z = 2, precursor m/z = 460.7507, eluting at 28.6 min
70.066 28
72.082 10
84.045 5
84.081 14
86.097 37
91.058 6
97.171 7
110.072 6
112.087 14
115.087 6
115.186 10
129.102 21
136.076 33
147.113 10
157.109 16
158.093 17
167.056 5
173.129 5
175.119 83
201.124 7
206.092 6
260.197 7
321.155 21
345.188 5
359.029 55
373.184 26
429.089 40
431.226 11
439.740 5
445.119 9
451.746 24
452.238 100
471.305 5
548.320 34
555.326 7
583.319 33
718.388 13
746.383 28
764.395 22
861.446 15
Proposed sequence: RSEPLYR
Probability: 0.98
Mods: none
Formula: C40H65N13O12
Backbone bonds with an ion: 4 of 6
Protein: tRNA (cytosine(34)-C(5))-methyltransferase (Nsun2, Q9W4M9)
Taxon: Drosophila melanogaster
Neutral mass: 919.487 Da
Annotated peaks: [(175.12, "y1"), (548.32, "y4"), (764.40, "y6"), (373.18, "b3"), (583.32, "b5"), (746.38, "b6"), (157.11, "y1-18"), (158.09, "y1-17"), (321.16, "y2-17"), (345.19, "a3"), (555.33, "a5"), (718.39, "a6"), (451.75, "parent-18^2"), (452.24, "parent-17^2"), (70.07, "Imm-P"), (84.05, "Imm-E-18"), (86.10, "Imm-L/I"), (112.09, "Imm-R-17"), (136.08, "Imm-Y")]

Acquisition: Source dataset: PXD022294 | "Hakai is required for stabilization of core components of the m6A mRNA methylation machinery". The specimen is from Drosophila melanogaster. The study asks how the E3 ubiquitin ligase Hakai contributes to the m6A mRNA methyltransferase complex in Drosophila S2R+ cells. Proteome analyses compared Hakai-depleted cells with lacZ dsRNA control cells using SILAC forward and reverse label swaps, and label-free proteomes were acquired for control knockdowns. enzyme=trypsin. Instrument and fragmentation method: Q Exactive Plus, HCD.